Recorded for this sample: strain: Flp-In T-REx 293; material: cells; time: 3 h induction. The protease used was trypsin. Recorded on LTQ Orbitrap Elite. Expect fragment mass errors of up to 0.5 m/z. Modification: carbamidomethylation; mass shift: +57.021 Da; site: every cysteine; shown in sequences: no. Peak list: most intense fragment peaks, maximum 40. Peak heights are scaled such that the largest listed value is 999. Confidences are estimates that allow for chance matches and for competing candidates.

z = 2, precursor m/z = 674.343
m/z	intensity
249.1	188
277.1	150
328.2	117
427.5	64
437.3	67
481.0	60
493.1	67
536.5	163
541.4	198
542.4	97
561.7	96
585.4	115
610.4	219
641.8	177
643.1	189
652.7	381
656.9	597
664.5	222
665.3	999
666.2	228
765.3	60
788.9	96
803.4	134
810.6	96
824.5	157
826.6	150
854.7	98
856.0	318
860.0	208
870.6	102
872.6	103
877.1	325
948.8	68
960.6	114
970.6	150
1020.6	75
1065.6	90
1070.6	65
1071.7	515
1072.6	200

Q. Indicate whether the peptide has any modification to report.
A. Yes. Modification list: a heavy SILAC label on R10.

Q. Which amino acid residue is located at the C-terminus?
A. R (arginine).

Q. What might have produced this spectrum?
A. YITDWQNVFR(+6.02)
Reliability: 0.99

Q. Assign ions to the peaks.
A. 249.1 is a2 | 277.1 is b2 | 328.2 is y2 | 427.5 is y3 | 493.1 is b4 | 536.5 is y8^2 | 541.4 is y4 | 665.3 is p-H2O^2 | 970.6 is y7 | 1020.6 is b8 | 1071.7 is y8 | 1072.6 is y8 13C